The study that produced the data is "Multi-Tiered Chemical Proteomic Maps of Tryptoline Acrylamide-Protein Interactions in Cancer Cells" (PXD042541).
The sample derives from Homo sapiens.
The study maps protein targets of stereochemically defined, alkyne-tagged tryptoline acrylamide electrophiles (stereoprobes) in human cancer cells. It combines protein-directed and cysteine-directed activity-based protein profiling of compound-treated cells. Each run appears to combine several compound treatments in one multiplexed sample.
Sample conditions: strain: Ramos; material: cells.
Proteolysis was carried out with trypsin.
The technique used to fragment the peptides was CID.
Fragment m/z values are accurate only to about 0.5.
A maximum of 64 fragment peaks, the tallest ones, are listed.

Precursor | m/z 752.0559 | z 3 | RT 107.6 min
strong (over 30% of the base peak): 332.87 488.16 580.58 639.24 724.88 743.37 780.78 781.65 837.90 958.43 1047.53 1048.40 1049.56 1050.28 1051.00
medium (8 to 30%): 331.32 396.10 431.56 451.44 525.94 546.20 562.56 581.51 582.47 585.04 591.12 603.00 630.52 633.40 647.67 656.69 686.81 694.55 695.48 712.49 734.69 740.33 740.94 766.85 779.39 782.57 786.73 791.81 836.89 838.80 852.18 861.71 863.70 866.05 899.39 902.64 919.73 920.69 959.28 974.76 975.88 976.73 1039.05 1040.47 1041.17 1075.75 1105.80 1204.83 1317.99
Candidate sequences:
1) [TMTpro]-AEENLLMVLGTDMSDRR, probability 0.99
Mass error: +1.8 ppm; Share of listed intensity explained: 17%; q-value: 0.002; Neutral mass: 2253.146 Da; Stretches of unproven order: A1-L6, G10-T11, M13-D15
Peak annotations: 331.32 (y2), 332.87 (y5^2), 488.16 (b6^2), 525.94 (y9^2), 603.00 (b8^2), 779.39 (y6), 861.71 (b5 or b13^2), 974.76 (b6), 975.88 (b6 M+1), 1105.80 (b7), 1204.83 (b8), 1317.99 (b9)